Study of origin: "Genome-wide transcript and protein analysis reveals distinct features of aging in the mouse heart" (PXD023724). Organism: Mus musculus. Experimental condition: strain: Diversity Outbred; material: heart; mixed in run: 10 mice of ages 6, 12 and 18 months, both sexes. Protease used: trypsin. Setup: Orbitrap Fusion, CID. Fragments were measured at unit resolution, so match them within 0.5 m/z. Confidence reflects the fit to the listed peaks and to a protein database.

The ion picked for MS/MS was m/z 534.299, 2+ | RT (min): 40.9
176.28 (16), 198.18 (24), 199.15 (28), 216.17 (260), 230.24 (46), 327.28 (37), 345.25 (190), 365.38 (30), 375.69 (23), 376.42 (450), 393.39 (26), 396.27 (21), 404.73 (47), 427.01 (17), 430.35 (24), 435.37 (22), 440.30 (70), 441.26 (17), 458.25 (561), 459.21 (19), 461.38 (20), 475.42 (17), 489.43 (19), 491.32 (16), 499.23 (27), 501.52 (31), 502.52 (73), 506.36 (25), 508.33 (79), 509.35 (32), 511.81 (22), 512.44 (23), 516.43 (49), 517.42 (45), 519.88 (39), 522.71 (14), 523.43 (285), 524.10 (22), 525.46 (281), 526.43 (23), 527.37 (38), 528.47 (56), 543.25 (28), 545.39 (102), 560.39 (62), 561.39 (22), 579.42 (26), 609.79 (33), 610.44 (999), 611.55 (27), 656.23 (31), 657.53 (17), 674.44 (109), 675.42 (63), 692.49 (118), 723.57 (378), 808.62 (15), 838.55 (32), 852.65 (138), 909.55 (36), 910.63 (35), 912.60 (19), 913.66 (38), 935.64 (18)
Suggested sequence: NTEISFK[TMT6plex] (99%)
Modified residues: a TMT 6/10/11-plex tag on K7
Molecular formula: C45[13C]4H79N10[15N]O15
Calculated mass: 1066.5862 Da
Intensity explained: 76%
Cleavages seen: 5 of 6
Fragment assignments: 198.18 is b2-H2O; 199.15 is b2-NH3; 216.17 is b2; 327.28 is b3-H2O; 345.25 is b3; 376.42 is y1; 430.35 is a4; 440.30 is b4-H2O; 458.25 is b4; 459.21 is b4 isotope; 506.36 is y2-NH3; 523.43 is y2; 525.46 is precursor-H2O 2+; 527.37 is b5-H2O; 545.39 is b5; 610.44 is y3; 611.55 is y3 isotope; 674.44 is b6-H2O; 692.49 is b6; 723.57 is y4; 852.65 is y5; 935.64 is y6-H2O